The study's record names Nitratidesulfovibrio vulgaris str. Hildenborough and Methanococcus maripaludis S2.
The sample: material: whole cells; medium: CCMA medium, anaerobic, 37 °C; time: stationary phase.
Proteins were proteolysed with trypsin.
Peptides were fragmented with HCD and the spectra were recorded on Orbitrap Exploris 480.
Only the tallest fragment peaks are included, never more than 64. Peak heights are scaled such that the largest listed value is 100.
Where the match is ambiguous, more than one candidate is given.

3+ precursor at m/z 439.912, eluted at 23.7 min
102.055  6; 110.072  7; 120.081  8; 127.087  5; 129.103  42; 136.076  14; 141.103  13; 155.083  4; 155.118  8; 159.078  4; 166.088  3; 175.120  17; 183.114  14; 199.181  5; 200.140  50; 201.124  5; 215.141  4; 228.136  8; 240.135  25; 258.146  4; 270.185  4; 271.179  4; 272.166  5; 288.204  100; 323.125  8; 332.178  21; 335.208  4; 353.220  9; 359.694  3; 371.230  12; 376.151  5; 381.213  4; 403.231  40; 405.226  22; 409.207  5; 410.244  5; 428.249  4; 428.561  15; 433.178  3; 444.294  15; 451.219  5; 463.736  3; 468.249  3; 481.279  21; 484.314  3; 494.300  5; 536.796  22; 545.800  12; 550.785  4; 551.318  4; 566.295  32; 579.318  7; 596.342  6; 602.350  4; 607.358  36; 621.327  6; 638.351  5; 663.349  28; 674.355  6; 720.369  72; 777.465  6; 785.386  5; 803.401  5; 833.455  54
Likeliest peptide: NLEKLGPYDIR (confidence 0.99)
Formula: C59H96N16O18
Calculated monoisotopic mass: 1316.7089 Da
Bond coverage: 9 of 10
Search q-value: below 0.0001
Organism: Nitratidesulfovibrio vulgaris
Order not fixed by the main ion series: N1-L2
Ions assigned:
102.055  6 imm. E; 110.072  7 ?; 120.081  8 ?; 127.087  5 int GP-CO; 129.103  42 ?; 136.076  14 imm. Y; 141.103  13 ?; 155.083  4 int GP; 155.118  8 ?; 159.078  4 ?; 166.088  3 ?; 175.120  17 y1; 183.114  14 ?; 199.181  5 ?; 200.140  50 a2; 201.124  5 ?; 215.141  4 ?; 228.136  8 b2; 240.135  25 int EK-H2O; 258.146  4 int EK; 270.185  4 ?; 271.179  4 y2-NH3; 272.166  5 ?; 288.204  100 y2; 323.125  8 ?; 332.178  21 y5++; 335.208  4 ?; 353.220  9 int LEK-H2O; 359.694  3 ?; 371.230  12 int LEK; 376.151  5 int PYD; 381.213  4 ?; 403.231  40 y3; 405.226  22 ?; 409.207  5 ?; 410.244  5 ?; 428.249  4 ?; 428.561  15 ?; 433.178  3 ?; 444.294  15 ?; 451.219  5 ?; 463.736  3 ?; 468.249  3 b4-NH3; 481.279  21 y8++; 484.314  3 int LEKL; 494.300  5 ?; 536.796  22 y9-H2O++; 545.800  12 y9++; 550.785  4 ?; 551.318  4 ?; 566.295  32 y4; 579.318  7 ?; 596.342  6 ?; 602.350  4 ?; 607.358  36 ?; 621.327  6 ?; 638.351  5 b6-NH3; 663.349  28 y5; 674.355  6 ?; 720.369  72 y6; 777.465  6 ?; 785.386  5 ?; 803.401  5 ?; 833.455  54 y7